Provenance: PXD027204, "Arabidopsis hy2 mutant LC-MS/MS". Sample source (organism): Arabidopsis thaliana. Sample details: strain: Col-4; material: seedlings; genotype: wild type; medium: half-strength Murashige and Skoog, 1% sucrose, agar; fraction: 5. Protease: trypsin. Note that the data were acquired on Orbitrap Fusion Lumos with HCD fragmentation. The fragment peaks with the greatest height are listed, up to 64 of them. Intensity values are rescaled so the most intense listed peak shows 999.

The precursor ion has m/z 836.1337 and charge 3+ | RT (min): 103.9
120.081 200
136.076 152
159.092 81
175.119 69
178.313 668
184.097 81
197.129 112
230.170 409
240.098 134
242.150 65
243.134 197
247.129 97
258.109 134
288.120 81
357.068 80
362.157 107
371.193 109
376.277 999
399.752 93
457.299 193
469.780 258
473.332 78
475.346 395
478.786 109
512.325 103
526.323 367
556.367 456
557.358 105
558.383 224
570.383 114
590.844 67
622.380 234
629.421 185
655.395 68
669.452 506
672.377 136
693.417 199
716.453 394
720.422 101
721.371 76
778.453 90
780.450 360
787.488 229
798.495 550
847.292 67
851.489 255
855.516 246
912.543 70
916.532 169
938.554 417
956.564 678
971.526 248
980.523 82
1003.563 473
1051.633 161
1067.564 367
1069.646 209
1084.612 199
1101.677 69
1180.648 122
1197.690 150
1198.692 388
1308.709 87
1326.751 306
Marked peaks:
376.277	y1
475.346	y2
622.380	y3
693.417	y4
780.450	y5
851.489	y6
980.523	y7
1067.564	y8
1180.648	y9
1308.709	y10
457.299	b2
556.367	b3
669.452	b4
798.495	b5
855.516	b6
956.564	b7
1069.646	b8
1198.692	b9
1326.751	b10
558.383	y3-CH4SO
629.421	y4-CH4SO
716.453	y5-CH4SO
787.488	y6-CH4SO
916.532	y7-CH4SO
1003.563	y8-CH4SO
938.554	b7-H2O
1051.633	b8-H2O
240.098	internal EQ-H2O
242.150	internal QI
243.134	internal LE
258.109	internal EQ
288.120	internal EGT
371.193	internal LEQ
230.170	tag ion
Top hit: (+229.16)-NIVLEGTLEQISEASAM(+15.99)VK(+229.16)
Confidence in the match: 99%
Other possibilities: n/a
Elemental formula: C103[13C]8H190N24[15N]2O36S | Theoretical neutral mass: 2505.3766 Da | Mass error: +1.1 ppm | Cleavages seen: 17 of 18 | Precursor neutral mass: 2505.379 Da | Order taken from the database: N1-I2